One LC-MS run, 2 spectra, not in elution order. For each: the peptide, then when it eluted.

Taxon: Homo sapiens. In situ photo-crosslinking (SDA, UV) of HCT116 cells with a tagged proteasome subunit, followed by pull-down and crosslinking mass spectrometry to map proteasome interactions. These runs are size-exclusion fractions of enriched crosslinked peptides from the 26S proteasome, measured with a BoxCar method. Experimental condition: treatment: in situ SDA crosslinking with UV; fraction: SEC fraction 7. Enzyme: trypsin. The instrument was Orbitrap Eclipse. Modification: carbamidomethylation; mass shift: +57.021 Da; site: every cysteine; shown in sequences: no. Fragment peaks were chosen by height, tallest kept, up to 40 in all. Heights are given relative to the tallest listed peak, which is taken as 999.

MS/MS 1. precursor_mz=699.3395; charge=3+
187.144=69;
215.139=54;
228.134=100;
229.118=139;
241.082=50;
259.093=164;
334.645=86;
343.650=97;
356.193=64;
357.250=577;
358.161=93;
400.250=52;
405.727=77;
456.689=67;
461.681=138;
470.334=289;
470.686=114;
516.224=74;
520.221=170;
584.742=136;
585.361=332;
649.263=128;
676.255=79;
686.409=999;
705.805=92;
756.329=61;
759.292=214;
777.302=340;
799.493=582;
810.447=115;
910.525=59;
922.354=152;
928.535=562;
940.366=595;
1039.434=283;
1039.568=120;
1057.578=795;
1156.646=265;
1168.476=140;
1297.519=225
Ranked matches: {"VQQCCTYVEEITDLPIK": "99%"}
Annotation: 686.409 = y(6); 1057.578 = y(9); 940.366 = b(7); 799.493 = y(7); 357.250 = y(3); 928.535 = y(8); 777.302 = b(6); 585.361 = y(5); 470.334 = y(4); 1039.434 = b(8); 1156.646 = y(10); 1297.519 = b(10); 759.292 = b(6)-H2O; 259.093 = int EE; 922.354 = b(7)-H2O; 1168.476 = b(9); 229.118 = int VE; 1039.568 = y(9)-H2O; 228.134 = b(2); 358.161 = int VEE; 676.255 = b(5); 516.224 = b(4); 187.144 = int IT-CO; 356.193 = b(3); 910.525 = y(8)-H2O; 215.139 = int IT; 400.250 = y(7)^2; 241.082 = int EE-H2O
Recorded at 50.8 min

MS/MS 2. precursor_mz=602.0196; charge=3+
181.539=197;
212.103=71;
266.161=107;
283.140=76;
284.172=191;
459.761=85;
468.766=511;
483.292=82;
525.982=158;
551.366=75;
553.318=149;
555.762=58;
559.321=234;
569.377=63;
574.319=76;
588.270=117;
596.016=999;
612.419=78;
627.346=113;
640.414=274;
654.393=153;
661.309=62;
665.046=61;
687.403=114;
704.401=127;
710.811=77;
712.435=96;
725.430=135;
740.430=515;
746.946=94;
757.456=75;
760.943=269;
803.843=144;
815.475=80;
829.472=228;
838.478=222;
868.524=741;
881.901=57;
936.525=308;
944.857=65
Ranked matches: {"IDRELLKPNASVALHK": "99%"}
Annotation: 596.016 = precursor-H2O^3; 868.524 = b(7); 740.430 = b(6); 468.766 = y(9)^2; 936.525 = y(9); 760.943 = b(14)^2; 829.472 = b(15)^2; 284.172 = y(2); 525.982 = y(14)^3; 654.393 = y(6); 725.430 = y(7); 704.401 = b(13)^2; 627.346 = b(5); 266.161 = y(2)-H2O; 712.435 = a(6); 459.761 = y(9)-H2O^2; 483.292 = b(8)^2; 283.140 = int PNA; 212.103 = int PN
Recorded at 25.2 min